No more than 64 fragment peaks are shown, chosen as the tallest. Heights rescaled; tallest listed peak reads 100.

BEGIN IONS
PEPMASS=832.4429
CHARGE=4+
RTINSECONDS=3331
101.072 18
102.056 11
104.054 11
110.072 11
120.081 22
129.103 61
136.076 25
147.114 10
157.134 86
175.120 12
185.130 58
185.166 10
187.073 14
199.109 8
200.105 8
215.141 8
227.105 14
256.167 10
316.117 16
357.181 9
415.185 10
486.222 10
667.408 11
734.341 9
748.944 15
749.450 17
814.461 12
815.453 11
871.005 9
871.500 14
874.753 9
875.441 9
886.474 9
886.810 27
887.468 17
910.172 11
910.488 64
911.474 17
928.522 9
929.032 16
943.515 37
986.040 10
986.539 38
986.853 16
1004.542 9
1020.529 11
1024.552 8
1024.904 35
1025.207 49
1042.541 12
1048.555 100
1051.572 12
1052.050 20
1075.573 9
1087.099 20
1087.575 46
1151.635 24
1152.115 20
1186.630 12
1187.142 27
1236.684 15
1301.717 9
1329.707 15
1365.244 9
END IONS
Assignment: ALADEVAGEVAKAMDDLMYTGLVSRPIHVVR
Match probability: 90%
Mods: none
Precursor error: +7.9 ppm
Species: Nitratidesulfovibrio vulgaris
Observed mass: 3325.742 Da
Residues whose order the peaks leave open: A1-L2, D4-A7, G8-V10, A11-M14, T20-V30
Marked peaks:
157.134: a2
185.130: b2
886.810: y24(3+) isotope
136.076: imm Y
749.450: y13(2+) isotope
316.117: ADE internal
929.032: y16(2+) isotope
748.944: y13(2+)
871.500: y15(2+) isotope
175.120: y1
814.461: y14(2+)
1186.630: y21(2+)
1042.541: y18-H2O(2+)
667.408: y12(2+)
104.054: imm M
102.056: imm E
110.072: imm H
986.040: y17(2+)
415.185: ADEV internal
256.167: b3
886.474: y24(3+)
357.181: EVAG internal
928.522: y16(2+)
871.005: y15(2+)

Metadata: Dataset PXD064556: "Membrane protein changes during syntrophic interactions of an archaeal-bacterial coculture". Species listed for the study: Nitratidesulfovibrio vulgaris str. Hildenborough and Methanococcus maripaludis S2. Proteolytic enzyme: trypsin. Fragment spectra were generated by HCD and measured on Orbitrap Exploris 480.